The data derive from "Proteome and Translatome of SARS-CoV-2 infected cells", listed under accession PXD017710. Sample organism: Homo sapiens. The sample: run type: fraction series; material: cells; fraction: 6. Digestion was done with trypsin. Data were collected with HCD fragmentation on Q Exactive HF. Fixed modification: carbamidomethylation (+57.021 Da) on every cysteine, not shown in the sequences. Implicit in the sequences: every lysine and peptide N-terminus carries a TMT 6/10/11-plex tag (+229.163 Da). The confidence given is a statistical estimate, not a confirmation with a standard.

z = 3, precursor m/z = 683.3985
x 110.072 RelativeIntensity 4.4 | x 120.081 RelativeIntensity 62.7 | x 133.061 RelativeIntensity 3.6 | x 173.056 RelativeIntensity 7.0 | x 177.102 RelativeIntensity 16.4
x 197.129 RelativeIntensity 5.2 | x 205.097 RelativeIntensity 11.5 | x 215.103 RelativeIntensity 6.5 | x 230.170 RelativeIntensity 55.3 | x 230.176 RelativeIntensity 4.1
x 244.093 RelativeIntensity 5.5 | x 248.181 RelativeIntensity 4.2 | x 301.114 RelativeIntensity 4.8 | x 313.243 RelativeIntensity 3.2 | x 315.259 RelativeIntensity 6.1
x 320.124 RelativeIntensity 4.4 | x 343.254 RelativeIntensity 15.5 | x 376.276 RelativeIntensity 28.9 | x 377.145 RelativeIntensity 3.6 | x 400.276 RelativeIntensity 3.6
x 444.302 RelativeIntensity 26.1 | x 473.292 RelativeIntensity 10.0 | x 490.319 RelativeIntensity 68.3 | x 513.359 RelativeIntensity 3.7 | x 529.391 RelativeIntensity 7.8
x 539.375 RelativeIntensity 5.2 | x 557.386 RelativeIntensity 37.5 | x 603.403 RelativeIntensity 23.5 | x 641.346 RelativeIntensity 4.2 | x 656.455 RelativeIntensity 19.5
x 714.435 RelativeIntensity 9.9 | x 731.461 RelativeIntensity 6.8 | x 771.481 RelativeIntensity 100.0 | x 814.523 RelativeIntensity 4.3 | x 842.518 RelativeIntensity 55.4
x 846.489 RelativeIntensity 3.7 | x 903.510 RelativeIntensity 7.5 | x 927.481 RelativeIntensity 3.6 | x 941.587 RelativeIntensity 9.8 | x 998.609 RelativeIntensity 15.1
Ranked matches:
* LTIVDAVGFGDQINK [99%]
Mods: only the fixed ones; Molecular formula: C87[13C]8H156N20[15N]2O27; Precursor mass error: +0.8 ppm; Share of listed intensity explained: 94%; Bonds covered: 14 of 14; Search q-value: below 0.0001; Order not fixed by the main ion series: none
Explained peaks: y1+ (376.276) | y2+ (490.319) | y3+ (603.403) | y4+ (731.461) | y5+ (846.489) | y6+ (903.510) | b1+ (343.254) | b2+ (444.302) | b3+ (557.386) | b4+ (656.455) | b5+ (771.481) | b6+ (842.518) | b7+ (941.587) | b8+ (998.609) | y2-NH3+ (473.292) | y4-NH3+ (714.435) | b3-H2O+ (539.375) | a1+ (315.259) | a3+ (529.391) | a6+ (814.523) | internal GD (173.056) | internal GF-CO (177.102) | internal GF (205.097) | internal VD (215.103) | internal DQ (244.093) | internal GDQ (301.114) | internal FGD (320.124) | internal GFGD (377.145) | imm F (120.081) | cleaved tag (230.170)